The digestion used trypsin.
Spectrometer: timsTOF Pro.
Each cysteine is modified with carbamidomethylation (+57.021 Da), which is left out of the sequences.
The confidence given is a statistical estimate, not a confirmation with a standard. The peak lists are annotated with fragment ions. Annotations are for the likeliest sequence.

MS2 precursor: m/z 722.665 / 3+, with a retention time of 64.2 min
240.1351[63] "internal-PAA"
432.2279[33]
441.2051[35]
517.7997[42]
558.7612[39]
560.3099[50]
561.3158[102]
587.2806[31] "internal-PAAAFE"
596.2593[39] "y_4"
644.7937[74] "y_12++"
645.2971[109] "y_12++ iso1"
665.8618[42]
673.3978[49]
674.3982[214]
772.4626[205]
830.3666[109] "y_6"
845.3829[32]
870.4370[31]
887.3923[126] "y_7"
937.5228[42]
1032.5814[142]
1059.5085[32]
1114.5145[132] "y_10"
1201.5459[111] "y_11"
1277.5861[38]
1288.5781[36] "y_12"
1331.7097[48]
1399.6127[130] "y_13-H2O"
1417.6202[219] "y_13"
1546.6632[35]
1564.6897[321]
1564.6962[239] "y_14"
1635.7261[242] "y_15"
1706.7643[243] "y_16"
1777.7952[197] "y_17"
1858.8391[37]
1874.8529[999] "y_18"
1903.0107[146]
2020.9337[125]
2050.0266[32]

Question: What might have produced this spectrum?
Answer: GSFPAAAFESSGGLGPHNFCR (0.99)

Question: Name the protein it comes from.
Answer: trypsin (LOC113080849, A0A6P6NJP3, Carassius auratus), residues 239 to 259 (not unique: other genes encoding it, 1).